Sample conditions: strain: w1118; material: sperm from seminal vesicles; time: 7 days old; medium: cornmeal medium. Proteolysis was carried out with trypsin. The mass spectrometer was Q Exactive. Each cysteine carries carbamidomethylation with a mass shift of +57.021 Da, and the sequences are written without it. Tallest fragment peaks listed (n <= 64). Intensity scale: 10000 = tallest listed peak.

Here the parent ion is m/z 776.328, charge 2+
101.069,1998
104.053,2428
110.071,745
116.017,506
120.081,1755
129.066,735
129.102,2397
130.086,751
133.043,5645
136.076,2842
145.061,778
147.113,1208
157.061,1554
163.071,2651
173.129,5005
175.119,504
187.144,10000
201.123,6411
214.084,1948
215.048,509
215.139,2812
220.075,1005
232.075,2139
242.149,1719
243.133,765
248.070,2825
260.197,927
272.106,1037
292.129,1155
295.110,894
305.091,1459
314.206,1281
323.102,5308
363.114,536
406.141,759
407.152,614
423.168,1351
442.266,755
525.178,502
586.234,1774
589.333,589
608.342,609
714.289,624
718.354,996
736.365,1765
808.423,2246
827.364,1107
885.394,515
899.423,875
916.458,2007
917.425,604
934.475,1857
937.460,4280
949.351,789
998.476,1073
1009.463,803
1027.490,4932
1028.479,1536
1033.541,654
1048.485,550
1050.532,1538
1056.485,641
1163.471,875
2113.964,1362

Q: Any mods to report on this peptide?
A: Yes, it bears oxidation on M6.

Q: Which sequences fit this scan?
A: TVIQFM[Oxidation]YQMACSG (prob. 90%)

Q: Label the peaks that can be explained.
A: 101.07 -> imm Q | 104.05 -> imm M | 120.08 -> imm F | 133.04 -> imm C(cam) | 136.08 -> imm Y | 145.06 -> y2-H2O | 163.07 -> y2 | 173.13 -> a2 | 201.12 -> b2 | 305.09 -> y3-H2O | 314.21 -> b3 | 323.10 -> y3 | 363.11 -> internal MAC | 423.17 -> internal QFM[Oxidation] | 442.27 -> b4 | 525.18 -> y5 | 586.23 -> internal QFM[Oxidation]Y | 589.33 -> b5 | 718.35 -> b6-H2O | 736.37 -> b6 | 899.42 -> b7 | 1027.49 -> b8

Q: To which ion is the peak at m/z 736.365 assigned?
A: The ion b6 accounts for m/z 736.365: the first 6 residues (TVIQFM), charge 1+.